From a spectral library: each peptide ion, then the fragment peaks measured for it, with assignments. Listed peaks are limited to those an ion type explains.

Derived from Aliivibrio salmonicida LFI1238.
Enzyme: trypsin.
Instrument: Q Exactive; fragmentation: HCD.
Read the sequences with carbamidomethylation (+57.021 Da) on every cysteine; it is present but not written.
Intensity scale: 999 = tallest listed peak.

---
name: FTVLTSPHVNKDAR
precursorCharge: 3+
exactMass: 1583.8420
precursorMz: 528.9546
x: [110.071, 120.081, 158.092, 173.128, 175.119, 183.112, 185.165, 201.123, 209.139, 213.159, 221.128, 229.129, 231.112, 235.119, 237.134, 246.156, 249.123, 296.196, 314.206, 330.181, 420.224, 468.754, 512.270, 562.793, 603.319, 610.329, 619.336, 668.870, 691.348, 702.386, 719.391, 839.447, 936.500, 1023.527, 1124.578]
height: [114, 734, 44, 155, 203, 45, 167, 142, 23, 107, 417, 25, 313, 137, 47, 999, 219, 48, 59, 143, 260, 280, 124, 205, 174, 47, 207, 182, 47, 180, 43, 71, 202, 58, 91]
ion: ["imm(H)", "imm(F)", "y1-NH3", "int. TV-CO", "y1", "int. TV-H2O", "int. VL-CO", "int. TV", "int. HV-CO", "int. VL", "a2", "y2-NH3", "b2-H2O", "int. PH", "int. HV", "y2", "b2", "int. TVL-H2O", "int. TVL", "b3-H2O", "y7^2+", "y8^2+", "y9^2+", "y10^2+", "y5", "y11-H2O^2+", "y11^2+", "y12^2+", "int. PHVNKD", "y6", "y13^2+", "y7", "y8", "y9", "y10"]
Match probability: 99%